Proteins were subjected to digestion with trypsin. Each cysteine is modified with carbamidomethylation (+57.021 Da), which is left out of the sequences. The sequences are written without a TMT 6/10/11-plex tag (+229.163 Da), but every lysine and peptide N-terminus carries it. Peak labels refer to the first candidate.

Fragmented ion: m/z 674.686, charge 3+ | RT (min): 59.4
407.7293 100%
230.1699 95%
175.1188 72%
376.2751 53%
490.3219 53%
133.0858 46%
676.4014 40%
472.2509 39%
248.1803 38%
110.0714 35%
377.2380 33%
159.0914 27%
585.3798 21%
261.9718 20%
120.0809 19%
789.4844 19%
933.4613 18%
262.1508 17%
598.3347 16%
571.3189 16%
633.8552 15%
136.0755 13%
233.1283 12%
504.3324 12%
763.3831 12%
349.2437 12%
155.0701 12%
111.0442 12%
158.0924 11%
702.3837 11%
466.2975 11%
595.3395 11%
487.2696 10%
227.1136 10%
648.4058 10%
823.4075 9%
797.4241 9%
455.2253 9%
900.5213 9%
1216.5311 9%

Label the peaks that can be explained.
175.1188 (y1), 472.2509 (y4), 571.3189 (y5), 407.7293 (y7++), 823.4075 (y14++), 377.2380 (b1), 490.3219 (b2), 676.4014 (b3), 789.4844 (b4), 158.0924 (y1-NH3), 455.2253 (y4-NH3), 797.4241 (y7-NH3), 1216.5311 (y11-NH3), 349.2437 (a1), 648.4058 (a3), 120.0809 (imm F), 159.0914 (imm W), 230.1699 (cleaved tag)

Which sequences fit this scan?
FLWIGCSDSRVPAER - near certain